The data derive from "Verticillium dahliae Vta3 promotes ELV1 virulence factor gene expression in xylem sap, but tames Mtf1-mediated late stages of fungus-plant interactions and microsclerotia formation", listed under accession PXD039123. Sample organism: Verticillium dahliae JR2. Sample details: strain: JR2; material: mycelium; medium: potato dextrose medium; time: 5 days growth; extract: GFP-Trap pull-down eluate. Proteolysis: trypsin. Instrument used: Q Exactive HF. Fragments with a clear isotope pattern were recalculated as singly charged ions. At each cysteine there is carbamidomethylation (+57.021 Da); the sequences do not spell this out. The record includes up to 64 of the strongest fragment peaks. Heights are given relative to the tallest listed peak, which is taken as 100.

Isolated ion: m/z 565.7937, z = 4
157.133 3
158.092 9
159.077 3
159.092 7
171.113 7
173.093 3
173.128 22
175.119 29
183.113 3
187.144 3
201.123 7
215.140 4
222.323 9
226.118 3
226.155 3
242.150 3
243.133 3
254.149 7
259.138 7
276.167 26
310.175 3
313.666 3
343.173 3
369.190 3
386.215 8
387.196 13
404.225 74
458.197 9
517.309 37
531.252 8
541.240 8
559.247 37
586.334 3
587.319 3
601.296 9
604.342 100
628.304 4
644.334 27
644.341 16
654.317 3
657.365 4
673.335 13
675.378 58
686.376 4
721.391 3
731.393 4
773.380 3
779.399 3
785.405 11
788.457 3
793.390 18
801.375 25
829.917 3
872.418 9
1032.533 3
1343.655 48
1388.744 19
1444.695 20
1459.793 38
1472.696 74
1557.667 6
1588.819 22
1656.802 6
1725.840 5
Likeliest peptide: ADRDTLEASLRDEIASLQTR
Posterior probability: 99%
Calculated mass: 2259.1455 Da | Intensity explained: 84% | Cleavages seen: 15 of 19 | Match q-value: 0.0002 | Source protein: Uncharacterized protein (BJF96_g2747, A0AA45ANC5) | Protein positions: 145-164 | Residues whose order the peaks leave open: A1-R3, S9-R11
Fragment ions: 175.119 (y1); 276.167 (y2); 404.225 (y3); 517.309 (y4); 604.342 (y5); 675.378 (y6); 788.457 (y7); 1032.533 (y9); 1388.744 (y12); 1459.793 (y13); 1588.819 (y14); 343.173 (b3); 458.197 (b4); 559.247 (b5); 801.375 (b7); 872.418 (b8); 1343.655 (b12); 1472.696 (b13); 793.390 (b14 2+); 1656.802 (b15); 158.092 (y1-NH3); 259.138 (y2-NH3); 386.215 (y3-H2O); 387.196 (y3-NH3); 586.334 (y5-H2O); 587.319 (y5-NH3); 657.365 (y6-H2O); 721.391 (y13-H2O 2+); 541.240 (b5-H2O); 654.317 (b6-H2O); 1725.840 (b16-H2O); 159.077 (a2); 531.252 (a5); 773.380 (a7); 1444.695 (a13); 173.128 (int. SL-CO); 183.113 (int. SL-H2O); 187.144 (int. TL-CO); 201.123 (int. SL); 215.140 (int. TL); 242.150 (int. LQ); 243.133 (int. LE)